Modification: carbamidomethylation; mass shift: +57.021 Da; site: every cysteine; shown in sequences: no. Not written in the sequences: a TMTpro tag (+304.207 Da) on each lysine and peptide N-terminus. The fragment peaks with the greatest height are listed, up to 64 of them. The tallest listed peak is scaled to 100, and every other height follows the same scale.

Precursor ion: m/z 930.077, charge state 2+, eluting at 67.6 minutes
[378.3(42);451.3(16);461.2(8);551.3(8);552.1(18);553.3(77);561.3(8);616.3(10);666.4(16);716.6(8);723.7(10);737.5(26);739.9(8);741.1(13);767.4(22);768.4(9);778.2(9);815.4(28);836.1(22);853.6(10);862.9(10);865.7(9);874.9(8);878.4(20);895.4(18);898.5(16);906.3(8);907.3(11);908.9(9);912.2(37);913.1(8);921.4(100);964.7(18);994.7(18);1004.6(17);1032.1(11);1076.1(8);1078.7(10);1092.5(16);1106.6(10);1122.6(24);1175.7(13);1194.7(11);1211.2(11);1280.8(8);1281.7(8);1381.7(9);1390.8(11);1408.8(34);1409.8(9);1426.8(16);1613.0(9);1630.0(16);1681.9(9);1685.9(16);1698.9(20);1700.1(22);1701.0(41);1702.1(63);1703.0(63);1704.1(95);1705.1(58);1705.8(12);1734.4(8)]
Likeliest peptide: KQVQTSQK
Match probability: 99%
Alternative assignments: nothing close
Formula: C63[13C]21H146N16[15N]6O23
Monoisotopic mass: 1858.1458 Da
Intensity explained: 27%
Cleavages seen: 7 of 7
Protein's organism: Homo sapiens
Precursor neutral mass: 1858.139 Da
Order taken from the database: none
Explained peaks:
[378.3(42) "none";451.3(16) "y1+";461.2(8) "none";551.3(8) "none";552.1(18) "none";553.3(77) "none";561.3(8) "y2-H2O+";616.3(10) "none";666.4(16) "y3+";716.6(8) "none";723.7(10) "none";737.5(26) "b1+";739.9(8) "none";741.1(13) "none";767.4(22) "y4+";768.4(9) "y4+ 13C";778.2(9) "none";815.4(28) "none";836.1(22) "none";853.6(10) "none";862.9(10) "none";865.7(9) "none";874.9(8) "none";878.4(20) "none";895.4(18) "y5+";898.5(16) "none";906.3(8) "none";907.3(11) "none";908.9(9) "none";912.2(37) "none";913.1(8) "none";921.4(100) "precursor-H2O++";964.7(18) "b3+";994.7(18) "y6+";1004.6(17) "none";1032.1(11) "none";1076.1(8) "none";1078.7(10) "none";1092.5(16) "none";1106.6(10) "none";1122.6(24) "y7+";1175.7(13) "b5-H2O+";1194.7(11) "none";1211.2(11) "none";1280.8(8) "b6+";1281.7(8) "none";1381.7(9) "none";1390.8(11) "b7-H2O+";1408.8(34) "b7+";1409.8(9) "b7+ 13C";1426.8(16) "none";1613.0(9) "none";1630.0(16) "none";1681.9(9) "none";1685.9(16) "none";1698.9(20) "none";1700.1(22) "none";1701.0(41) "none";1702.1(63) "none";1703.0(63) "none";1704.1(95) "none";1705.1(58) "none";1705.8(12) "none";1734.4(8) "none"]

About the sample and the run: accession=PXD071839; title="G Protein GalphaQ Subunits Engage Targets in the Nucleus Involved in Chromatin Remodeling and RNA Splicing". Species sampled: Homo sapiens. The proteins were cleaved with trypsin. Fragment spectra were generated by CID and measured on Orbitrap Fusion. Low-resolution MS/MS; allow 0.5 m/z on fragment masses.